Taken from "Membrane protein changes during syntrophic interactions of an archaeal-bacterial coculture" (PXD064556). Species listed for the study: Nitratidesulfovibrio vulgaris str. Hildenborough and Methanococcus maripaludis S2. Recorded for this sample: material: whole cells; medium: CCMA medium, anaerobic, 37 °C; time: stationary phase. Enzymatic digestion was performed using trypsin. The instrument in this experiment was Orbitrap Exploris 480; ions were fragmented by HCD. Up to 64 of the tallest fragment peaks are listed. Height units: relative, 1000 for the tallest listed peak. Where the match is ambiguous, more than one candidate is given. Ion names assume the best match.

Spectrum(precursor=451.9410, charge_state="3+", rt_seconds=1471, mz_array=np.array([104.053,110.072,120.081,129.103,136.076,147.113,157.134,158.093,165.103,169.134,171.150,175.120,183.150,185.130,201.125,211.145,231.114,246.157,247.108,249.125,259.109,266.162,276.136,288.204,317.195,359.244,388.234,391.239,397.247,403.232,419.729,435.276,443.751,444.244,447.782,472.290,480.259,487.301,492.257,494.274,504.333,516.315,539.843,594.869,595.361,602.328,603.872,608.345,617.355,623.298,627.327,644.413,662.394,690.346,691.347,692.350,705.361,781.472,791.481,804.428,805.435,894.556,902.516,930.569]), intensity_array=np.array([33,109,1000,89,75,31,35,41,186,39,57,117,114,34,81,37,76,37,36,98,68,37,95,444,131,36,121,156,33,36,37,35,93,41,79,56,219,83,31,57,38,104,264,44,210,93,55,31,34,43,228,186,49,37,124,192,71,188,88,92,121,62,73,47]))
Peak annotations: 175.120 (y1) | 288.204 (y2) | 403.232 (y3) | 516.315 (y4) | 644.413 (y5) | 781.472 (y6) | 391.239 (y6 2+) | 894.556 (y7) | 447.782 (y7 2+) | 539.843 (y9 2+) | 603.872 (y10 2+) | 276.136 (b2) | 158.093 (y1-NH3) | 594.869 (y10-H2O 2+) | 595.361 (y10-NH3 2+) | 259.109 (b2-NH3) | 157.134 (int(AL-CO)) | 185.130 (int(AL)) | 266.162 (int(HK)) | 435.276 (int(ALIH)) | 494.274 (int(HKLD)) | 110.072 (Imm-H) | 120.081 (Imm-F)
Hits:
#1 FQALIHKLDLR: 99%
Modified residues: none
Calculated monoisotopic mass: 1352.7929 Da
Mass error: +6.1 ppm
Explained intensity: 52%
Backbone bonds with an ion: 9 of 10
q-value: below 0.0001
Species: Nitratidesulfovibrio vulgaris